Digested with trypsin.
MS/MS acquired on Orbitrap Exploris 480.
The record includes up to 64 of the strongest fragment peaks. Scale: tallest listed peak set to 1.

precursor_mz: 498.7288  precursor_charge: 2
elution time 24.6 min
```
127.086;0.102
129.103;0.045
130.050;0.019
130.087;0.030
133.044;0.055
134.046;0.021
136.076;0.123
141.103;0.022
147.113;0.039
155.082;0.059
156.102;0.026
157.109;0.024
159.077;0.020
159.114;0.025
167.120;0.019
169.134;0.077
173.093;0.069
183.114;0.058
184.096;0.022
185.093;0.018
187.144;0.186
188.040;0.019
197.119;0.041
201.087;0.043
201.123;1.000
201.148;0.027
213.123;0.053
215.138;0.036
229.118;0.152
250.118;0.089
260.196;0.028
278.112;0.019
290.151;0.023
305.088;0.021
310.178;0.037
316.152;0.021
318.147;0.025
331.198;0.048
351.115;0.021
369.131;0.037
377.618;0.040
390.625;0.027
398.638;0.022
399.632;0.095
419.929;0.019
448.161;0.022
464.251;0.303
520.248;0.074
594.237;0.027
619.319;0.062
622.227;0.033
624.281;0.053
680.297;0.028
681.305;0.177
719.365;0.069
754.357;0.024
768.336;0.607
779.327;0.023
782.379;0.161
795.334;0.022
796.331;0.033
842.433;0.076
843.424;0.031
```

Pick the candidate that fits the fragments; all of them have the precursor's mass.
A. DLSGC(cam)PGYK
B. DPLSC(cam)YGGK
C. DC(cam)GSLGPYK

A, sequence DLSGC(cam)PGYK.

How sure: good
Annotated peaks: y1 +K at 147.113 | y2 +Y at 310.178 | y4 +PG at 464.251 | y5 +C(cam) at 624.281 | y6 +G at 681.305 | y7 +S at 768.336 | b2 +DL at 229.118 | b3 +S at 316.152 | y1-H2O at 129.103 | y1-NH3 at 130.087 | a2 at 201.123 | int PG-CO at 127.086 | int PG at 155.082 | int PGY at 318.147 | imm. C(cam) at 133.044 | imm. Y at 136.076